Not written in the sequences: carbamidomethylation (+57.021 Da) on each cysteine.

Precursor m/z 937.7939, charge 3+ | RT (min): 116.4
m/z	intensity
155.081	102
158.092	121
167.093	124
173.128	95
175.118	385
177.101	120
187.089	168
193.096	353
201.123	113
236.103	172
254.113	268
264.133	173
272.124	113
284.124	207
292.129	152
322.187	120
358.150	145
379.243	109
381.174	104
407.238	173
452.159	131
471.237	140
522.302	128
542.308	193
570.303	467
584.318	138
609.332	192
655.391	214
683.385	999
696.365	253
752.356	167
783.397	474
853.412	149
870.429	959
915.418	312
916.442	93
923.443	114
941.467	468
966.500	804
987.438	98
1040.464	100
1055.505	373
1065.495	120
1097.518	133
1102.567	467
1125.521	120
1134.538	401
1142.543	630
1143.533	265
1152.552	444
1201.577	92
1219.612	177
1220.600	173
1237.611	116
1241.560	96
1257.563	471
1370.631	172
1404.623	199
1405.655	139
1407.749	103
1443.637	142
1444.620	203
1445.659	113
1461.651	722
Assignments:
m/z 175.118: y1 +R
m/z 322.187: y2 +F
m/z 522.302: y4 +SL
m/z 609.332: y5 +S
m/z 696.365: y6 +S
m/z 783.397: y7 +S
m/z 870.429: y8 +S
m/z 941.467: y9 +A
m/z 471.237: y9++
m/z 1055.505: y10 +N
m/z 1142.543: y11 +S
m/z 1257.563: y12 +D
m/z 1404.623: y13 +F
m/z 1461.651: y14 +G
m/z 407.238: b4
m/z 570.303: b5 +Y
m/z 683.385: b6 +L
m/z 966.500: b9 +PGE
m/z 1237.611: b12 +PSS
m/z 158.092: y1-NH3
m/z 853.412: y8-NH3
m/z 1125.521: y11-NH3
m/z 1443.637: y14-H2O
m/z 1444.620: y14-NH3
m/z 1219.612: b12-H2O
m/z 379.243: a4
m/z 542.308: a5
m/z 655.391: a6
m/z 155.081: internal PG
m/z 173.128: internal SI-CO
m/z 201.123: internal SI
m/z 254.113: internal PSS-H2O
m/z 272.124: internal PSS
m/z 284.124: internal PGE
m/z 358.150: internal GHY
m/z 381.174: internal PGEP
Shortlist:
* LVGHYLPGEPSSIGFDSNASSSSSLFR - 0.99
PTMs: none
Elemental formula: C124H187N33O42
Precursor mass error: +3.1 ppm
Share of listed intensity explained: 67%
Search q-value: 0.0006
Precursor neutral mass: 2810.360 Da
Stretches of unproven order: L1-H4, P7-E9, P10-S12, S24-L25

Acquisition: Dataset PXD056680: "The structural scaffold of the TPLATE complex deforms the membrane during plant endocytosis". The sample analysed here came from Arabidopsis thaliana. Proteolysis was carried out with trypsin.